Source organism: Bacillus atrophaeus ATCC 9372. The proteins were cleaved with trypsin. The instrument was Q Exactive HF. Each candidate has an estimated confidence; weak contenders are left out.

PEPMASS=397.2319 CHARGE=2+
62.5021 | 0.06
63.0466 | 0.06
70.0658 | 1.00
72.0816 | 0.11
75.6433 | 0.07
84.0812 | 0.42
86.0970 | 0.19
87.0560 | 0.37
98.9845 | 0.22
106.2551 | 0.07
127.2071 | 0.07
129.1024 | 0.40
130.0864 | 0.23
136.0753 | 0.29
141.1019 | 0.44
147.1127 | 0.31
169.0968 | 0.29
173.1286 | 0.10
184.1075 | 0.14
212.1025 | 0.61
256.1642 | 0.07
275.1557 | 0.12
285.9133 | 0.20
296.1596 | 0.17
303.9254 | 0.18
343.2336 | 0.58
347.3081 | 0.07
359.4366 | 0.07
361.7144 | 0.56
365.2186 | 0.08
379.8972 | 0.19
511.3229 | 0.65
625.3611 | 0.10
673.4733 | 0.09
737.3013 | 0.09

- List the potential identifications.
  APNPAPVK
Confidence in the match: very high

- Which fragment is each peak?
  P immonium 70.07, y5 511.32, internal-PN 212.10, y3 343.23, y7^2 361.71, a2 141.10, K-NH3 immonium 84.08, y1-H2O 129.10, N immonium 87.06, y1 147.11, b2 169.10, y1-NH3 130.09, internal-PN-CO 184.11, V immonium 72.08, y6 625.36, internal-PAPV 365.22, y5^2 256.16

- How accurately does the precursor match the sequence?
  The m/z calculates to 397.2320, so the error is -0.2 ppm.